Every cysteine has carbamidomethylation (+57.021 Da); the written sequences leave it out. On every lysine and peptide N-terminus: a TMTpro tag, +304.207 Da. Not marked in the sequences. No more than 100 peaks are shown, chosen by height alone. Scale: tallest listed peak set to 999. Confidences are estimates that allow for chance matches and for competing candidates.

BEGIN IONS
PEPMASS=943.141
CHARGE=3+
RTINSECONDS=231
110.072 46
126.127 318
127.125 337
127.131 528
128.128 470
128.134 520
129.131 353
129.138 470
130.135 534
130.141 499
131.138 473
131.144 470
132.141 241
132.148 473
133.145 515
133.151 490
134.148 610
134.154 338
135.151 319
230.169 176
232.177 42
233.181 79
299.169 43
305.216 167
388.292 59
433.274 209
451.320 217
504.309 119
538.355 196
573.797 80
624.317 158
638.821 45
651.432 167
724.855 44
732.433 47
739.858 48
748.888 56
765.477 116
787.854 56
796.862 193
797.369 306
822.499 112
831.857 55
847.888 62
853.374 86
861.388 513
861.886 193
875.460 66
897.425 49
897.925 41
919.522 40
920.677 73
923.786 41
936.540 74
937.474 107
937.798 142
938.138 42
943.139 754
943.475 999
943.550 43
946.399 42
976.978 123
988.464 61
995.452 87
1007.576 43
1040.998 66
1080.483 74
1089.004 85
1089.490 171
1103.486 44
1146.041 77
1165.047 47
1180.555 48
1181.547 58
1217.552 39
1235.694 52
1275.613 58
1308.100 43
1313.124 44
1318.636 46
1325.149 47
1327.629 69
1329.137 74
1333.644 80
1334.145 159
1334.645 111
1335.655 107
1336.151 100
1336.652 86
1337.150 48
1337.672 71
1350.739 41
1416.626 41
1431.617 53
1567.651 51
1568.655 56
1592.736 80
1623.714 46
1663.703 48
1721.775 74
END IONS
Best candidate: QAQQDRDEMADEVANGNLSK
Estimated confidence: very high, 99%
Modified residues: only the fixed ones | Elemental formula: C103[13C]14H193N31[15N]4O43S | Theoretical neutral mass: 2826.4063 Da | Share of listed intensity explained: 79% | Protein: Myosin-14 (MYH14, Q7Z406) | Residues: 1722-1741 | Order not fixed by the main ion series: Q3-D5, R6-D7, M9-A10
Peak identities:
451.320 y1
538.355 y2
651.432 y3
765.477 y4
822.499 y5
936.540 y6
1007.576 y7
1235.694 y9
1350.739 y10
976.978 y15^2
433.274 b1
504.309 b2
875.460 b5
573.797 b7^2
1275.613 b8
1592.736 b11
796.862 b11^2
1721.775 b12
861.388 b12^2
1089.004 b17^2
919.522 y6-17
787.854 b11-18^2
1080.483 b17-17^2
1180.555 b19-17^2
937.474 parent-17^3
943.139 parent^3
305.216 tag ion
126.127 reporter ion
127.125 reporter ion
127.131 reporter ion
128.128 reporter ion
128.134 reporter ion
129.131 reporter ion
129.138 reporter ion
130.135 reporter ion
130.141 reporter ion
131.138 reporter ion
131.144 reporter ion
132.141 reporter ion
132.148 reporter ion
133.145 reporter ion
133.151 reporter ion
134.148 reporter ion
134.154 reporter ion
135.151 reporter ion
797.369 b11^2 isotope
861.886 b12^2 isotope
943.475 parent^3 isotope

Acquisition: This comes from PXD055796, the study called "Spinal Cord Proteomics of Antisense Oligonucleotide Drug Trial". The sample comes from Homo sapiens. Conditions of this sample: run type: fraction series; material: spinal cord tissue; extract: high-pH reversed-phase peptide fraction; fraction: 43. The proteins had been digested by trypsin. Fragment spectra were generated by HCD and measured on Orbitrap Astral.